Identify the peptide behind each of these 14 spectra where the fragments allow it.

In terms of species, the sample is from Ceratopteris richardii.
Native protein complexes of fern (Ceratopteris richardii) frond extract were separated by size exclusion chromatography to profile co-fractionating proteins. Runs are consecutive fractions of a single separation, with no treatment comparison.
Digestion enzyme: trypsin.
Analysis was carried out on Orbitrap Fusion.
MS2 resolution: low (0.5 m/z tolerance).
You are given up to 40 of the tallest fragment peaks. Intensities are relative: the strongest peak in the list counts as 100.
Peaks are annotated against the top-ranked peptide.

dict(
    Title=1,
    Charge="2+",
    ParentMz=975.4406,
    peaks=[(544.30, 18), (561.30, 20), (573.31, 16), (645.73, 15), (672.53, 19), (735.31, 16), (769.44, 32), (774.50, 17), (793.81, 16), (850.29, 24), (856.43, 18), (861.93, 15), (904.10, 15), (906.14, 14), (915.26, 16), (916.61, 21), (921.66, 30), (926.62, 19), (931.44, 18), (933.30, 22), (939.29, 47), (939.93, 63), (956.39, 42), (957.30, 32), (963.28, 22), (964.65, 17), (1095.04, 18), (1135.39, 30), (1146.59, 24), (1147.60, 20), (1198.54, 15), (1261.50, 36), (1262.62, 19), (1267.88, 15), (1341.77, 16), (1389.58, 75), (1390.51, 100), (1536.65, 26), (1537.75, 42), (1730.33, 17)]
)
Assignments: 774.50 = y6 | 1146.59 = y9 +QDE | 1261.50 = y10 +D | 1389.58 = y12 +GA | 1536.65 = y13 +F | 561.30 = b5 | 544.30 = b5-NH3 | 915.26 = b9-NH3 | 1147.60 = y9 isotope | 1262.62 = y10 isotope
Assignment: EVNAFGADQDEEELDIR - strong
Modified residues: none
Chemical formula: C81H124N22O34

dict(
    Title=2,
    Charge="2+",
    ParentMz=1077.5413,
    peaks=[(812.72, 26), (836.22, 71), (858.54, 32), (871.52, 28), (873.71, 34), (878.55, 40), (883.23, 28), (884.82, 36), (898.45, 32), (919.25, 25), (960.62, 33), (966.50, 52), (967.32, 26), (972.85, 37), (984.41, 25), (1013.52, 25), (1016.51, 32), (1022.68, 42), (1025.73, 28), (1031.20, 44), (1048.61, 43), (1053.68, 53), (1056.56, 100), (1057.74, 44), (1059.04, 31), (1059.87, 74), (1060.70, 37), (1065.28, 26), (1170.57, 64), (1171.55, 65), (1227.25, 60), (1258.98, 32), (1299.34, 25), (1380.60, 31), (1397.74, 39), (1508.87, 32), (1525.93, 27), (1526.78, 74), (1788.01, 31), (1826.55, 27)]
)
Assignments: 1056.56 = y9 | 1170.57 = y10 +N | 1397.74 = y12 +QV | 1526.78 = y13 +E | 984.41 = b9 | 919.25 = y16-H2O++ | 966.50 = b9-H2O | 967.32 = b9-H2O isotope | 1057.74 = y9 isotope
Assignment: EIGNTIEQVNGYDINYALK - strong
Modified residues: none
Chemical formula: C95H148N24O33

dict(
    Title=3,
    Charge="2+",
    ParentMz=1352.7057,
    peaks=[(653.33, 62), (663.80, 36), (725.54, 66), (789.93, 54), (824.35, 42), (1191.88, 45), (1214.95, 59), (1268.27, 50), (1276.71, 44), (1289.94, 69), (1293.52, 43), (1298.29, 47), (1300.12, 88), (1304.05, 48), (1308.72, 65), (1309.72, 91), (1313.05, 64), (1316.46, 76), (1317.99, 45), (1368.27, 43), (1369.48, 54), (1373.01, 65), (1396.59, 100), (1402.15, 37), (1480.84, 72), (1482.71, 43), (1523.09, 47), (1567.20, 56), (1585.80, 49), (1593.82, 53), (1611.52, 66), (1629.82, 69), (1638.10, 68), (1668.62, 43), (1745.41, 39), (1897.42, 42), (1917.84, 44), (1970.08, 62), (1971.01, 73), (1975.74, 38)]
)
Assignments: 725.54 = y7 | 824.35 = y8 +V | 1308.72 = y14 | 1480.84 = y16 +GD | 1970.08 = y21 | 1396.59 = b13 | 1668.62 = b17 | 1971.01 = y21 isotope
Assignment: FPYDLVGTALFGDGASGVIVGAQPQPK - strong
Modified residues: none
Chemical formula: C125H190N30O37

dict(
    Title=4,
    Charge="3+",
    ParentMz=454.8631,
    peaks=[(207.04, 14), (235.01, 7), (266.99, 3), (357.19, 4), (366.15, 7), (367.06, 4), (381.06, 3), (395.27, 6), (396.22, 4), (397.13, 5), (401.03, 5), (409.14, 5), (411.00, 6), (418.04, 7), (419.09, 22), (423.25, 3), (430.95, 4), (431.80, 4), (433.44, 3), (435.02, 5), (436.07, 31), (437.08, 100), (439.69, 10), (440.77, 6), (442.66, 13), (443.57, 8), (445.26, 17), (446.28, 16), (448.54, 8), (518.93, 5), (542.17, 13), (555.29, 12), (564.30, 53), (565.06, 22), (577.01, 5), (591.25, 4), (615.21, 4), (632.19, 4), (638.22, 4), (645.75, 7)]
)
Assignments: 564.30 = b5
Assignment: DSC(+57.02)NSSPPHSFK - strong
Modified residues: carbamidomethylation on C3
Chemical formula: C56H83N17O21S

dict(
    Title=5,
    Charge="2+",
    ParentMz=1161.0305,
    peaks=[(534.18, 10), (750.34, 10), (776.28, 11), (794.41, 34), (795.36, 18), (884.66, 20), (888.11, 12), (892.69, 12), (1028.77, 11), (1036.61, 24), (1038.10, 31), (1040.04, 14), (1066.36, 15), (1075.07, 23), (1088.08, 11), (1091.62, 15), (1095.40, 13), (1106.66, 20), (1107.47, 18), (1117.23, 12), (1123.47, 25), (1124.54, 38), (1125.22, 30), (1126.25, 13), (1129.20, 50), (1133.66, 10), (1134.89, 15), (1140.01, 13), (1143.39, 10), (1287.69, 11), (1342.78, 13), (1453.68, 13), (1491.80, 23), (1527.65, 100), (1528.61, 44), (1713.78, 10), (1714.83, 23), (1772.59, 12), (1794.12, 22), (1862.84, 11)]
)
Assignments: 1527.65 = y15 | 1713.78 = y16 +W | 1038.10 = y19++ +VFD | 794.41 = b6 | 1106.66 = b10 | 776.28 = b6-H2O or y7-NH3 | 795.36 = b6 isotope
Assignment: VM(+15.99)VFDWPGSASTSFDFAPTSR - strong
Modified residues: oxidation on M2
Chemical formula: C105H149N25O33S

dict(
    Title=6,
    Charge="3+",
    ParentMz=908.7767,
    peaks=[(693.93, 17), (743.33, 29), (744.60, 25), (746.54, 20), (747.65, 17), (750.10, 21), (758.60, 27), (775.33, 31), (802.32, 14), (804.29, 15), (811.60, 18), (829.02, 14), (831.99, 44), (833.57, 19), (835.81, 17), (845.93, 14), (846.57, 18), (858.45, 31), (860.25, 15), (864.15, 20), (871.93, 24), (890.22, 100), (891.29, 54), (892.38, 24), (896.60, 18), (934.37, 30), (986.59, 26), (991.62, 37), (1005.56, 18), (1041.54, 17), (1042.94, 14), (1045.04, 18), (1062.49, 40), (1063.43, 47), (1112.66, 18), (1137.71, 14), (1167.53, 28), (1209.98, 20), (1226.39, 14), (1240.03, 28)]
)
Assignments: 743.33 = y7 | 858.45 = y8 +D | 1005.56 = y9 +F | 1062.49 = y10 +G | 758.60 = b14++ | 831.99 = b15++ +F | 991.62 = b18++ +GFD | 1240.03 = b23++
Assignment: IRPAVQDDGGDVEYFGFDPETGIVK - strong
Modified residues: none
Chemical formula: C122H182N30O41

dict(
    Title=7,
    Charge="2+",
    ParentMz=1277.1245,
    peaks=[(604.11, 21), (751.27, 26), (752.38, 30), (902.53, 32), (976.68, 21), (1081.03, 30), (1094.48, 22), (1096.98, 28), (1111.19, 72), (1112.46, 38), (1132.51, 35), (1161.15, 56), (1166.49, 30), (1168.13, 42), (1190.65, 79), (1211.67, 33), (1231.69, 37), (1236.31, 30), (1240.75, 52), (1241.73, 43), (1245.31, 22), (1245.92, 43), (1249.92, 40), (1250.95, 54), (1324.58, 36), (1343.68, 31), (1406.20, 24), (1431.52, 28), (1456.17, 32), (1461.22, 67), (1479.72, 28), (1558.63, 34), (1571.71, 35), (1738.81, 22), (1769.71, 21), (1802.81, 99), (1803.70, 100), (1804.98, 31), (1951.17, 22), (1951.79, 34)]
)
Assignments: 1112.46 = y11 | 1211.67 = y12 +V | 1324.58 = y13 +L | 1558.63 = y15 +SF | 1802.81 = y17 +PM(+15.99) | 604.11 = b5 | 751.27 = b6 +F | 1769.71 = b15 | 1094.48 = y11-H2O | 1803.70 = y17 isotope
Assignment: VLYEVFPM(+15.99)SFLVEQAGGM(+15.99)AFTGK - strong
Modified residues: oxidation on M8 and oxidation on M18
Chemical formula: C118H177N25O34S2

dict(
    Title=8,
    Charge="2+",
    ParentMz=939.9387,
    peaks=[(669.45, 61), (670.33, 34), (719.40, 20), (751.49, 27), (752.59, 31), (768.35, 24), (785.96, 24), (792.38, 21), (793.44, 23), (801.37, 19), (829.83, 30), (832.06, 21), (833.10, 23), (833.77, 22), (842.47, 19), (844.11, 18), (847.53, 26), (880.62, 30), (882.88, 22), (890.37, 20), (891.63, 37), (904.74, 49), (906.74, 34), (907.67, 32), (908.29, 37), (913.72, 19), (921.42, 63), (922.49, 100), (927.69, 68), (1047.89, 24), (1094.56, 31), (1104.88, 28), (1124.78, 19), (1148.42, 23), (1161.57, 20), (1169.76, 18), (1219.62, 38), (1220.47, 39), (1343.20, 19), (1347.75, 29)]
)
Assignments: 1219.62 = y10 | 1347.75 = y11 +Q | 1161.57 = b11
Assignment: DAM(+15.99)VVQGDSELQAWWK - strong
Modified residues: oxidation on M3
Chemical formula: C83H123N21O27S

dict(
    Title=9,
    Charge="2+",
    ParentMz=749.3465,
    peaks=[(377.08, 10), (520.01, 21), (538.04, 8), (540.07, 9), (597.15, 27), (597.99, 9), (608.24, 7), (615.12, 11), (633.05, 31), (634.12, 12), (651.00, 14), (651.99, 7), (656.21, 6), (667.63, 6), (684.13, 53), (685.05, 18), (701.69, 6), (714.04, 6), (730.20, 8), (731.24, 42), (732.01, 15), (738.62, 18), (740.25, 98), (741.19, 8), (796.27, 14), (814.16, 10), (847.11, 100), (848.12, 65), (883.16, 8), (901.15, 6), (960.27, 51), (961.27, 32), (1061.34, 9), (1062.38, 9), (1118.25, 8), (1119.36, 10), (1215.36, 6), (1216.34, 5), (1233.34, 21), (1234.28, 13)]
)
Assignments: 377.08 = y3 +TTR | 540.07 = y4 +Y | 597.15 = y5 +G | 684.13 = y6 +S | 847.11 = y7 +Y | 960.27 = y8 +I | 1061.34 = y9 +T | 1118.25 = y10 +G | 1233.34 = y11 +D | 667.63 = y12++ +T | 538.04 = b5 | 651.00 = b6 +I | 814.16 = b7 +Y | 901.15 = b8 +S | 1215.36 = y11-H2O | 608.24 = y11-H2O++ | 520.01 = b5-H2O | 633.05 = b6-H2O | 883.16 = b8-H2O | 740.25 = parent-H2O++ | 597.99 = y5 isotope | 634.12 = b6-H2O isotope | 651.99 = b6 isotope | 685.05 = y6 isotope | 848.12 = y7 isotope | 961.27 = y8 isotope | 1234.28 = y11 isotope
Assignment: YTDGTIYSGYTTR - strong or YTDGTIYSAYTSR - very weak
The fragments do not clearly separate these candidates.
Modified residues: none
Chemical formula: C66H96N16O24

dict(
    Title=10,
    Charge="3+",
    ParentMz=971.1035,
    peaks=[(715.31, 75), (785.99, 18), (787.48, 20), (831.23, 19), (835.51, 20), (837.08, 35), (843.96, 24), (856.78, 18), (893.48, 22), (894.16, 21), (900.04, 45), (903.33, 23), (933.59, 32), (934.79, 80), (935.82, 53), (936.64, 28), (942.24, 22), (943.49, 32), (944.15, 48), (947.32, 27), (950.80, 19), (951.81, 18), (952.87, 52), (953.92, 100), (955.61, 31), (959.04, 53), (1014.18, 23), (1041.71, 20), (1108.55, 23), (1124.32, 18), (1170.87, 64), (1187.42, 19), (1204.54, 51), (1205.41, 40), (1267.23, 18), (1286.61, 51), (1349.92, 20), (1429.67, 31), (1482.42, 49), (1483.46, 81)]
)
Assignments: 893.48 = y9 | 1204.54 = y12 +PTI | 1429.67 = y14 +PQ | 715.31 = y14++ | 843.96 = y16++ +QE | 1170.87 = y23++ | 1349.92 = y26++ +QTE | 900.04 = y26+++ | 1482.42 = b14 | 903.33 = b17++ +PQP | 1124.32 = b22++ | 1205.41 = y12 isotope
Assignment: VNQTEGEAGSHDQEPQPTISAAEDSASR - strong
Modified residues: none
Chemical formula: C116H183N37O51

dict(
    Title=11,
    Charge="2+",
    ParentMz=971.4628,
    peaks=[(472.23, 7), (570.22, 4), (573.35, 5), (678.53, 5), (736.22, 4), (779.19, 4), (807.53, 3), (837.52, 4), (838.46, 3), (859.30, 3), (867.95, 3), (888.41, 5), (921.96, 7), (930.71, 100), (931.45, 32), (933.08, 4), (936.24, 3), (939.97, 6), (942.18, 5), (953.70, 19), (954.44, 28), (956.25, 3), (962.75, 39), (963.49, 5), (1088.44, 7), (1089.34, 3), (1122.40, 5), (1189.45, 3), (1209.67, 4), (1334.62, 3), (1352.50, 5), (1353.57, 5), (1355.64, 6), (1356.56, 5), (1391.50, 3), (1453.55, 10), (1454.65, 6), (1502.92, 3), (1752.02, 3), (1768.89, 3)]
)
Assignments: 573.35 = y5 | 837.52 = y7 +TY | 1355.64 = y11 | 678.53 = y11++ | 570.22 = b5-NH3 | 1088.44 = b9-NH3 | 1189.45 = b10-NH3 | 1352.50 = b11-NH3 | 1453.55 = b12-NH3 | 962.75 = parent-H2O++ | 1089.34 = b9-NH3 isotope | 1353.57 = b11-NH3 isotope | 1356.56 = y11 isotope | 1454.65 = b12-NH3 isotope
Assignment: QPM(+15.99)VDFSFHTYTPTVR - strong
Modified residues: oxidation on M3
Chemical formula: C88H128N22O26S

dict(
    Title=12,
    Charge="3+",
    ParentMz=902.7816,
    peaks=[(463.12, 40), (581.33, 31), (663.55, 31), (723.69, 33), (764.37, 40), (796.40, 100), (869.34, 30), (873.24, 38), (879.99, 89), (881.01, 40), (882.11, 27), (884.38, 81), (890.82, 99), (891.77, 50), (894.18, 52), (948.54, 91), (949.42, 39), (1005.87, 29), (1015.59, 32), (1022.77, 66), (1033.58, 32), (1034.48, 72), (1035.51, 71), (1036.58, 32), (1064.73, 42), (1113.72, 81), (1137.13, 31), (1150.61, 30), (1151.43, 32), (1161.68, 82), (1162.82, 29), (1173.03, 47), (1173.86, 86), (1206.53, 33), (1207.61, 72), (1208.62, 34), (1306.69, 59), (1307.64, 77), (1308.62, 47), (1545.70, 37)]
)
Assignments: 463.12 = y4 | 663.55 = y6 +TV | 948.54 = y9 +GDL | 1161.68 = y11 +NV | 1015.59 = b10 | 723.69 = b14++ | 1545.70 = b15 +V | 879.99 = b17++ +NV | 1022.77 = b20++ +GDL | 1173.03 = b23++ +TVT | 764.37 = b15-H2O++ | 1113.72 = b22-H2O++ | 1207.61 = b24-H2O++ | 949.42 = y9 isotope | 1162.82 = y11 isotope
Assignment: YGSGAVYGFLSQDTVNVGDLTVTSQK - weak

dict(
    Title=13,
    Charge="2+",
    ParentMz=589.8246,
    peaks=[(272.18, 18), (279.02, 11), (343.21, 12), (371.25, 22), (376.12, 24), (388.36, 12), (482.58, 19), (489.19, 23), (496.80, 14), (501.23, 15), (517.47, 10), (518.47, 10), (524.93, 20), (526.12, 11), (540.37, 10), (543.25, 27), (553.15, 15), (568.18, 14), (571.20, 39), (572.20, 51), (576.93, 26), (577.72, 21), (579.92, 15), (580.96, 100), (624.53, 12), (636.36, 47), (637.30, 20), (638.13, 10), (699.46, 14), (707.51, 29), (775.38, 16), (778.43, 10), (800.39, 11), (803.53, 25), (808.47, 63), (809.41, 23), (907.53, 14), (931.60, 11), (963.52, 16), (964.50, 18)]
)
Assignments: 376.12 = y3 +QTK | 489.19 = y4 +L | 636.36 = y5 +F | 707.51 = y6 +A | 808.47 = y7 +T | 907.53 = y8 +V | 272.18 = b3 +AAE | 371.25 = b4 +V | 543.25 = b6 +TA | 803.53 = b8 +FL | 931.60 = b9 +Q | 343.21 = a4 | 580.96 = parent-H2O++ | 637.30 = y5 isotope | 809.41 = y7 isotope
Assignment: AAEVTAFLQTK - very strong
Modified residues: none
Chemical formula: C53H87N13O17

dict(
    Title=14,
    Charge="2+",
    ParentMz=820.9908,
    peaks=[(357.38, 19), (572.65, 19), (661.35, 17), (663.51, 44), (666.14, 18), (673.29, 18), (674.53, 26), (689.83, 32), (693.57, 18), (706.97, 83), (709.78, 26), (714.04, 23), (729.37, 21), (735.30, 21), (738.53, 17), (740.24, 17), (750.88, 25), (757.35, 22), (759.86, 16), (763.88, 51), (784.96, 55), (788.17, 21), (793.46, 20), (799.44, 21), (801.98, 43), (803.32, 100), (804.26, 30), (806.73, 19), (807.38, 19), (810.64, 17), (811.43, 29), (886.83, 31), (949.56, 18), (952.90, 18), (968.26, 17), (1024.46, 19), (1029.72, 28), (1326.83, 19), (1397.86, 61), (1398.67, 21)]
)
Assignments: 357.38 = y3 +IPK | 1029.72 = y9 | 663.51 = y12++ +PQA | 706.97 = y13++ +S | 763.88 = y14++ +I | 1397.86 = b13 | 1398.67 = b13 isotope
Assignment: DISPQAPVHILIIPK - very strong
Modified residues: none
Chemical formula: C77H129N19O20